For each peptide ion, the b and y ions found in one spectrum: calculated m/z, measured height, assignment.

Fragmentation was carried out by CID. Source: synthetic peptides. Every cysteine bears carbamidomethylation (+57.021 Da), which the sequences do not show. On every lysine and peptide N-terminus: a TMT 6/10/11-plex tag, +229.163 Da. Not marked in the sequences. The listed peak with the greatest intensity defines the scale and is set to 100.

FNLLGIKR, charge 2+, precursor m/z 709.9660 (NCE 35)
377.239:32 b1; 464.829:8 y6^2+; 491.282:59 b2; 521.850:11 y7^2+; 532.377:16 y2; 604.366:68 b3; 622.910:59 b7^2+; 645.461:11 y3; 702.482:100 y4; 717.450:38 b4
774.471:30 b5; 815.566:57 y5; 887.555:30 b6; 928.651:30 y6; 1042.693:57 y7; 1244.813:57 b7

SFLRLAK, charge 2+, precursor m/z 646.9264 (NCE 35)
317.202:14 b1; 358.753:7 y4^2+; 367.232:7 b4^2+; 376.276:71 y1; 415.295:7 y5^2+; 447.313:43 y2; 459.292:11 b6^2+; 464.271:21 b2; 488.829:14 y6^2+; 560.397:100 y3
577.355:32 b3; 716.498:29 y4; 733.456:32 b4; 829.582:21 y5; 846.540:14 b5; 917.577:43 b6; 976.651:14 y6

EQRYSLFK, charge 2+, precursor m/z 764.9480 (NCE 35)
359.213:8 b1; 376.276:23 y1; 487.271:4 b2; 503.780:3 b6^2+; 521.816:4 y6^2+; 523.344:6 y2; 577.314:23 b7^2+; 585.845:100 y7^2+; 636.428:12 y3; 643.372:7 b3
723.460:17 y4; 886.524:11 y5; 1006.552:2 b6; 1042.625:1 y6; 1153.620:15 b7; 1170.683:8 y7